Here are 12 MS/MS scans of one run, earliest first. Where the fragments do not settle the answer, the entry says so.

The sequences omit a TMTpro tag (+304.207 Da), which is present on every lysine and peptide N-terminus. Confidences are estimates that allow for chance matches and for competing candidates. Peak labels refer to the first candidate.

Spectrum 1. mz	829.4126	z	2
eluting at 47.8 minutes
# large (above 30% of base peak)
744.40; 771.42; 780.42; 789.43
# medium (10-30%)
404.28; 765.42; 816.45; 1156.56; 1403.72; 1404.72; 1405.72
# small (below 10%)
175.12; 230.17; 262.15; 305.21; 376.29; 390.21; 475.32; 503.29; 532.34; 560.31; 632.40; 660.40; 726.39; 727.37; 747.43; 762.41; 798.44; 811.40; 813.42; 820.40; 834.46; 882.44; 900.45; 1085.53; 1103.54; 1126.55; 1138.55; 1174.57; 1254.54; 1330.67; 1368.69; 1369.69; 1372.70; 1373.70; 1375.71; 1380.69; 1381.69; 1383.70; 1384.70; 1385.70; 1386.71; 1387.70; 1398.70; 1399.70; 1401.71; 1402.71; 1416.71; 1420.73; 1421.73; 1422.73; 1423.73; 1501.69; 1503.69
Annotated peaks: 175.12 y1; 262.15 y2; 390.21 y3; 503.29 y4; 560.31 y5; 744.40 y7; 1254.54 y12; 404.28 b1; 475.32 b2; 532.34 b3; 660.40 b4; 747.43 b5; 726.39 y7-H2O; 727.37 y7-NH3; 813.42 y8-H3PO4; 900.45 y9-H3PO4; 1085.53 y11-H3PO4; 1156.56 y12-H3PO4; 816.45 b6-H3PO4; 376.29 a1; 632.40 a4; 780.42 precursor-H3PO4^2+; 820.40 precursor-H2O^2+; 305.21 cleaved tag
Peptide matches: {"VAGQSS(ph)PSGIQSR": "98%"}

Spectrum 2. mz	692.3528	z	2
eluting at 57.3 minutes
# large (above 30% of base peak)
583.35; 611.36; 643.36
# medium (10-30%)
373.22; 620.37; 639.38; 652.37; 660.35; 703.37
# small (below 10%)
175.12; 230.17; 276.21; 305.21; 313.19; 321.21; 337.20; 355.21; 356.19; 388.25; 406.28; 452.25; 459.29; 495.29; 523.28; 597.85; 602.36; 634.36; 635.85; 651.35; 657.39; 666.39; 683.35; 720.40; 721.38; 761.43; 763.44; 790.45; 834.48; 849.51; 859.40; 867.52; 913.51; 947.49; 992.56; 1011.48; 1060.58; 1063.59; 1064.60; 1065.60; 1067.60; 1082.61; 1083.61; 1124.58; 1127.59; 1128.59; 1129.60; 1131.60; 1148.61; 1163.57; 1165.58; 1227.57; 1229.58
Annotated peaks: 175.12 y1; 373.22 y3; 583.35 y5; 452.25 b1; 523.28 b2; 1011.48 b6; 355.21 y3-H2O; 356.19 y3-NH3; 666.39 y6-H3PO4; 763.44 y7-H3PO4; 834.48 y8-H3PO4; 459.29 b2-CH4SO; 703.37 b4-H3PO4; 913.51 b6-H3PO4; 947.49 b6-CH4SO; 495.29 a2; 643.36 precursor-H3PO4^2+; 660.35 precursor-CH4SO^2+; 683.35 precursor-H2O^2+; 305.21 cleaved tag
Peptide matches: {"M(ox)APT(ph)PIPTR": "99%"}

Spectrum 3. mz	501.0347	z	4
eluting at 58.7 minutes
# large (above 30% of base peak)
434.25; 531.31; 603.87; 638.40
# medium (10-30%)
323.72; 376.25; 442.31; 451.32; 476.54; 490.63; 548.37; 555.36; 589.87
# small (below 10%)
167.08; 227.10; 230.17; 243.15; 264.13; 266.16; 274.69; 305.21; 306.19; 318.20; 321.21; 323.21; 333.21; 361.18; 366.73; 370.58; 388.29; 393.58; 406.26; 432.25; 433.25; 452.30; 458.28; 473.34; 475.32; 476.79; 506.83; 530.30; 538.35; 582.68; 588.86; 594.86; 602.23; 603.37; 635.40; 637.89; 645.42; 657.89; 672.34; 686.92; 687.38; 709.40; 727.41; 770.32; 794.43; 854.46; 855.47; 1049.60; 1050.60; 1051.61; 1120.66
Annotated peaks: 451.32 y1; 442.31 y2^2+; 506.83 y3^2+; 555.36 y4^2+; 370.58 y4^3+; 687.38 y6^2+; 434.25 b1; 531.31 b2; 589.87 y5-H3PO4^2+; 638.40 y6-H3PO4^2+; 686.92 y7-H3PO4^2+; 794.43 b5-H3PO4; 406.26 a1; 476.54 precursor-H3PO4^4+; 227.10 int(PE); 305.21 cleaved tag; 476.79 precursor-H3PO4^4+ M+1
Peptide matches: {"EPPPS(ph)PEKK": "99%"}

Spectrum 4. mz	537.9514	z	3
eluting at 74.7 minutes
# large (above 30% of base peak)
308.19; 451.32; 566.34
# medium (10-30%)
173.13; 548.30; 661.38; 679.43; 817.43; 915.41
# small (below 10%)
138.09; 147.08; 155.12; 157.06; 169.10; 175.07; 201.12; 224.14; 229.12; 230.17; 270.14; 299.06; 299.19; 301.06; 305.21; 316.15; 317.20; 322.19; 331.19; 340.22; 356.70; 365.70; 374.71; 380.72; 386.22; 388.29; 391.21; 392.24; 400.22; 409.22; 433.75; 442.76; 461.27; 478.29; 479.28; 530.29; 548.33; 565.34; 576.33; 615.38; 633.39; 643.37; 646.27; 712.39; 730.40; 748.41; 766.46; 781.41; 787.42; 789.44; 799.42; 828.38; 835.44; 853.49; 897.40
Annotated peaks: 451.32 y1; 566.34 y2; 679.43 y3; 340.22 y3^2+; 766.46 y4; 853.49 y5; 392.24 b1; 479.28 b2; 646.27 b3; 548.33 y2-H2O; 461.27 b2-H2O; 548.30 b3-H3PO4; 661.38 b4-H3PO4; 748.41 b5-H3PO4; 828.38 b5-H2O; 835.44 b6-H3PO4; 915.41 b6-H2O; 147.08 int(SS-CO); 157.06 int(SS-H2O); 173.13 int(IS-CO); 175.07 int(SS); 201.12 int(IS); 229.12 int(ID); 316.15 int(SID); 305.21 cleaved tag
Peptide matches: {"SSS(ph)ISSIDK": "95%"}

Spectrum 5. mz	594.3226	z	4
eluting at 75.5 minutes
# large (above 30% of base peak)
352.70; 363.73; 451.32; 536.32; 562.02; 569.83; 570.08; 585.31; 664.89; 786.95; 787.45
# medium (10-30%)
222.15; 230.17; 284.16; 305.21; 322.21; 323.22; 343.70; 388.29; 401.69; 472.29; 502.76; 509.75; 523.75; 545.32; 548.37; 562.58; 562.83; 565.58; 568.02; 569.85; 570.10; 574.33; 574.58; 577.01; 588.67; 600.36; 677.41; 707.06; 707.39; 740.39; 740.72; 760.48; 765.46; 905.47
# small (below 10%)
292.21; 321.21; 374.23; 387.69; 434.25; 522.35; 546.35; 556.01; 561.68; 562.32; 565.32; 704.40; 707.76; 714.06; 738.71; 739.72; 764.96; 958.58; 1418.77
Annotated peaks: 451.32 y1; 677.41 y3; 664.89 y9^2+; 786.95 y11^2+; 401.69 b4^2+; 523.75 b6^2+; 704.40 b4-H3PO4; 352.70 b4-H3PO4^2+; 569.83 precursor-H3PO4^4+; 305.21 cleaved tag; 570.08 precursor-H3PO4^4+ M+1; 787.45 y11^2+ M+1
Peptide matches: {"SRSS(ph)PFPTVPTRPEK": "40%", "S(ph)RSSPFPTVPTRPEK": "10%"}

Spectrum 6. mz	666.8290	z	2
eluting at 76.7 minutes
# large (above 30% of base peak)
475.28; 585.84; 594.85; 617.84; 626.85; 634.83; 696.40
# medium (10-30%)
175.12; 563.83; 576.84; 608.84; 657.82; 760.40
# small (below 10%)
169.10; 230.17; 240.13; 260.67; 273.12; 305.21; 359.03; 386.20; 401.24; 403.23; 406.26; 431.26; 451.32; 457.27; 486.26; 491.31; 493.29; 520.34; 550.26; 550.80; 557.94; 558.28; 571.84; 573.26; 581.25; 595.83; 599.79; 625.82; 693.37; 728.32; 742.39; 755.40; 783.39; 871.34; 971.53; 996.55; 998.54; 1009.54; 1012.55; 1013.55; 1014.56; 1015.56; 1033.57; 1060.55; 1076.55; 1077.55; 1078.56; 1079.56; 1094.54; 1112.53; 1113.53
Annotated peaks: 175.12 y1; 403.23 y3; 550.26 y4; 760.40 y6; 406.26 b1; 573.26 b2; 783.39 b4; 273.12 y2-NH3; 386.20 y3-NH3; 486.26 y4-CH4SO; 696.40 y6-CH4SO; 742.39 y6-H2O; 475.28 b2-H3PO4; 1060.55 b7-H3PO4; 1094.54 b7-CH4SO; 755.40 a4; 617.84 precursor-H3PO4^2+; 634.83 precursor-CH4SO^2+; 657.82 precursor-H2O^2+; 305.21 cleaved tag
Peptide matches: {"TS(ph)PLM(ox)LDR": "99%"}

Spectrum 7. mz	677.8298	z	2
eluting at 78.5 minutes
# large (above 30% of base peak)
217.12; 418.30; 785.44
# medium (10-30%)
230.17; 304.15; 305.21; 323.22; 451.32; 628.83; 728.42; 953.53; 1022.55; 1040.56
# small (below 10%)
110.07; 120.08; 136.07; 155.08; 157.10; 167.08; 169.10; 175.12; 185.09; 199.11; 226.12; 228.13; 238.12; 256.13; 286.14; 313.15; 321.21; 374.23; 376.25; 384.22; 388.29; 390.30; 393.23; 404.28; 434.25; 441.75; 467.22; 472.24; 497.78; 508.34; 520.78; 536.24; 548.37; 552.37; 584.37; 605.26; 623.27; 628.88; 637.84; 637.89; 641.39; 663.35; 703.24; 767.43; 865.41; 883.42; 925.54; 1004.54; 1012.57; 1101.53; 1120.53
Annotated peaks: 217.12 y2; 304.15 y3; 472.24 y5; 418.30 b1; 883.42 b6; 199.11 y2-H2O; 286.14 y3-H2O; 584.37 b3-H3PO4; 641.39 b4-H3PO4; 728.42 b5-H3PO4; 785.44 b6-H3PO4; 865.41 b6-H2O; 953.53 b8-H3PO4; 1040.56 b9-H3PO4; 1120.53 b9-H2O; 390.30 a1; 155.08 int(GP); 157.10 int(SP-CO); 167.08 int(SP-H2O); 169.10 int(PA); 185.09 int(SP); 226.12 int(GPA); 238.12 int(PAS-H2O); 256.13 int(PAS); 313.15 int(SGPA); 305.21 cleaved tag
Peptide matches: {"LPS(ph)GSGPASPT": "60%", "LPSGS(ph)GPASPT": "35%"}

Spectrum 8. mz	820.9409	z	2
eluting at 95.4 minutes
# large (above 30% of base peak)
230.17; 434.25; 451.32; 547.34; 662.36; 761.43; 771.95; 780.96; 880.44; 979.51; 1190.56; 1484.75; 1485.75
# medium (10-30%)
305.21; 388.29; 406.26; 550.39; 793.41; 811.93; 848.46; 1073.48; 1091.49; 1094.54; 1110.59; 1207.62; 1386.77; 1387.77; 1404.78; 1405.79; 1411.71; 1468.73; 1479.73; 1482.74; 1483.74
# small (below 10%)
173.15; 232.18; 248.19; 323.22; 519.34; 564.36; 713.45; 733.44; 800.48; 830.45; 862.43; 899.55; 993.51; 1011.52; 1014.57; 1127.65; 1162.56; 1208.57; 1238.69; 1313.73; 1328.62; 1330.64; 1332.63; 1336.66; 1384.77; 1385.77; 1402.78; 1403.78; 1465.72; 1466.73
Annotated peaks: 451.32 y1; 550.39 y2; 793.41 y3; 880.44 y4; 979.51 y5; 1094.54 y6; 1207.62 y7; 434.25 b1; 547.34 b2; 662.36 b3; 761.43 b4; 848.46 b5; 1091.49 b6; 1190.56 b7; 862.43 y4-H2O; 830.45 b5-H2O; 1073.48 b6-H2O; 406.26 a1; 519.34 a2; 733.44 a4; 1162.56 a7; 771.95 precursor-H3PO4^2+; 811.93 precursor-H2O^2+; 305.21 cleaved tag
Peptide matches: {"EIDVSY(ph)VK": "99%"}

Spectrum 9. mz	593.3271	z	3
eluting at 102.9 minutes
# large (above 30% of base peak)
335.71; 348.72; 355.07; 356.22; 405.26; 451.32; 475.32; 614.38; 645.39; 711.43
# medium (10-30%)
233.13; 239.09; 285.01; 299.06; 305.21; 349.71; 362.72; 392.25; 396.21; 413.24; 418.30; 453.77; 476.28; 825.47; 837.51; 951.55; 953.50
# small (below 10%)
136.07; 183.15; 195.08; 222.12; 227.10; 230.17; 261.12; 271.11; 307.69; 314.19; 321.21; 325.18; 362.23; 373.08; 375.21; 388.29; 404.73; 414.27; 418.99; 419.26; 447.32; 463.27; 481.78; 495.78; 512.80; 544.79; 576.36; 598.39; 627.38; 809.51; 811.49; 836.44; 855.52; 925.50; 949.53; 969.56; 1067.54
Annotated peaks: 451.32 y1; 614.38 y2; 307.69 y2^2+; 711.43 y3; 356.22 y3^2+; 825.47 y4; 413.24 y4^2+; 362.23 b1; 475.32 b2; 576.36 b3; 953.50 b6; 1067.54 b7; 404.73 y4-NH3^2+; 645.39 b4-H3PO4; 855.52 b6-H3PO4; 969.56 b7-H3PO4; 447.32 a2; 925.50 a6; 233.13 int(PY-CO); 261.12 int(PY); 325.18 int(PIN); 136.07 imm(Y); 305.21 cleaved tag
Peptide matches: {"GLTS(ph)PINPYK": "99%"}

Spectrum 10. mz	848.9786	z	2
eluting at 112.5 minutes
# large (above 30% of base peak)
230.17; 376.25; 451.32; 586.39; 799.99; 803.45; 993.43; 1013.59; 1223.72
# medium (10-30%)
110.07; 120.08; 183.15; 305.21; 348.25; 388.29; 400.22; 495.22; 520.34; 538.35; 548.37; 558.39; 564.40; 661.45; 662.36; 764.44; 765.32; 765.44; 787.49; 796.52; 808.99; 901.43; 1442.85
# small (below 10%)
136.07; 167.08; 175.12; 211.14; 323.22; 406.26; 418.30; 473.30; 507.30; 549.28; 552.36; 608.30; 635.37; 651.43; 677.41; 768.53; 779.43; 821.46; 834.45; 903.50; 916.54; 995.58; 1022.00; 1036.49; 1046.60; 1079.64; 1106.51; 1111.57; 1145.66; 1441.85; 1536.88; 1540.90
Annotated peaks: 451.32 y1; 901.43 y5; 1111.57 y7; 376.25 b1; 473.30 b2; 586.39 b3; 796.52 b5; 1079.64 b8; 520.34 y2-H3PO4; 635.37 y3-H3PO4; 803.45 y5-H3PO4; 916.54 y6-H3PO4; 1013.59 y7-H3PO4; 507.30 y7-H3PO4^2+; 1223.72 y9-H3PO4; 348.25 a1; 558.39 a3; 768.53 a5; 799.99 precursor-H3PO4^2+; 183.15 int(PL-CO); 211.14 int(PL); 305.21 cleaved tag
Peptide matches: {"APLPLPADS(ph)K": "95%"}

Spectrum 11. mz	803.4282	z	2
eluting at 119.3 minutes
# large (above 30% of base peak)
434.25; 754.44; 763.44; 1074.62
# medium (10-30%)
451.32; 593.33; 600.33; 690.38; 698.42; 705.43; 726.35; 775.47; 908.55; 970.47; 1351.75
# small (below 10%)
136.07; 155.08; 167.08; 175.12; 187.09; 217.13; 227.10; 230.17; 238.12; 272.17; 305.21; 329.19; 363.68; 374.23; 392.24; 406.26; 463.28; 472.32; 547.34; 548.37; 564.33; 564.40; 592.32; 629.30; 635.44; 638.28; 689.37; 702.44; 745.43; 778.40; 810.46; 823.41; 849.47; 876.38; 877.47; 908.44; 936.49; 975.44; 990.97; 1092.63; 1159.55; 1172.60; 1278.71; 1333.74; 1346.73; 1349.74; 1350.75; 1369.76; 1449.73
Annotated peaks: 175.12 y1; 472.32 y4; 698.42 y6; 908.55 y8; 1172.60 y10; 434.25 b1; 908.44 b5; 1074.62 y10-H3PO4; 600.33 b3-H3PO4; 810.46 b5-H3PO4; 754.44 precursor-H3PO4^2+; 227.10 int(PE); 305.21 cleaved tag
Peptide matches: {"EPS(ph)PLPELALR": "99%"}

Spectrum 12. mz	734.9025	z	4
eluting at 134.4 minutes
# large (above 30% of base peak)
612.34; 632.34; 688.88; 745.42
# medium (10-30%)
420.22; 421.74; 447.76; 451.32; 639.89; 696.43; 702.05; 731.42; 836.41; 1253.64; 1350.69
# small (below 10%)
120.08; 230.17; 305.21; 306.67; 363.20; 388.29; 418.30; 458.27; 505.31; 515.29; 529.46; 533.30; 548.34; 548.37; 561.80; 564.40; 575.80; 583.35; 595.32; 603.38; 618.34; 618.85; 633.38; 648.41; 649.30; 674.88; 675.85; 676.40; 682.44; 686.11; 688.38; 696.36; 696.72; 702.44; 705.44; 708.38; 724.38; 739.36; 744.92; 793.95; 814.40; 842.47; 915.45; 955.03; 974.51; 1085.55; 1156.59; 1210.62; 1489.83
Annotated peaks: 458.27 y4; 515.29 y5; 612.34 y6; 306.67 y6^2+; 814.40 y8; 915.45 y9; 1085.55 y11; 1156.59 y12; 1253.64 y13; 1350.69 y14; 675.85 y14^2+; 724.38 y15^2+; 548.34 b2; 676.40 b3; 575.80 b7^2+; 632.34 b8^2+; 688.88 b9^2+; 1489.83 b10; 745.42 b10^2+; 793.95 b11^2+; 842.47 b12^2+; 955.03 b15^2+; 595.32 y6-NH3; 421.74 b5-H3PO4^2+; 583.35 b8-H3PO4^2+; 639.89 b9-H3PO4^2+; 696.43 b10-H3PO4^2+; 648.41 a3; 363.20 int(PPPA); 420.22 int(PPPAG); 533.30 int(PPPAGL); 305.21 cleaved tag
Peptide matches: {"SRQPS(ph)PLLLLPPPAGLTSDPGPSVR": "98%"}

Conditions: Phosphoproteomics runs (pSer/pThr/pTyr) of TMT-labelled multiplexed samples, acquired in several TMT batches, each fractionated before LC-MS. Protease for the digest: trypsin. Dissociation method: HCD.